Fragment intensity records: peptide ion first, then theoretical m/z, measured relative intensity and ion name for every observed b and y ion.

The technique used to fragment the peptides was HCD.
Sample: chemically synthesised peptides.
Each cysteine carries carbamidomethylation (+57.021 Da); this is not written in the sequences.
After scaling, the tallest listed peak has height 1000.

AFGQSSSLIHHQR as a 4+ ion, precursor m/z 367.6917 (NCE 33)
175.119=280 [y1] 219.113=300 [b2] 220.622=130 [y3++] 276.134=110 [b3] 289.151=770 [y4++]
303.178=320 [y2] 345.693=260 [y5++] 402.235=120 [y6++] 404.193=40 [b4] 440.236=1000 [y3]
445.751=240 [y7++] 489.267=90 [y8++] 491.225=20 [b5] 532.783=60 [y9++] 577.295=980 [y4]
690.379=340 [y5] 803.464=60 [y6] 890.495=40 [y7] 977.528=20 [y8] 1064.560=10 [y9]

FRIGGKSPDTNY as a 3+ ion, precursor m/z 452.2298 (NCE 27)
182.081=500 [y1] 296.124=80 [y2] 304.177=120 [b2] 330.203=30 [b6++] 373.719=120 [b7++]
417.261=40 [b3] 422.245=80 [b8++] 474.282=40 [b4] 479.759=1000 [b9++] 530.283=280 [b10++]
531.304=120 [b5] 587.304=190 [b11++] 659.399=110 [b6] 746.431=80 [b7]

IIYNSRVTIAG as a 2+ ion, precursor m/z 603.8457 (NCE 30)
147.076=130 [y2] 227.175=360 [b2] 260.160=20 [y3] 374.211=10 [b6++] 390.239=20 [b3]
460.277=20 [y5] 474.269=70 [b8++] 616.378=20 [y6] 703.410=70 [y7] 747.415=30 [b6]
817.453=210 [y8] 846.483=30 [b7] 947.531=200 [b8] 980.516=1000 [y9] 1060.615=110 [b9]
1093.600=80 [y10]

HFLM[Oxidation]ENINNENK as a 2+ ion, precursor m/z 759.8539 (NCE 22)
147.113=50 [y1] 261.156=310 [y2] 285.135=930 [b2] 390.198=70 [y3] 398.219=160 [b3]
504.241=80 [y4] 545.254=150 [b4] 618.284=180 [y5] 629.780=70 [b10++] 674.297=70 [b5]
691.324=420 [y11++] 731.368=140 [y6] 788.340=130 [b6] 845.411=140 [y7] 901.424=340 [b7]
974.454=160 [y8] 1015.467=140 [b8] 1121.489=340 [y9] 1234.573=1000 [y10] 1258.552=350 [b10]
1372.595=150 [b11] 1381.642=290 [y11]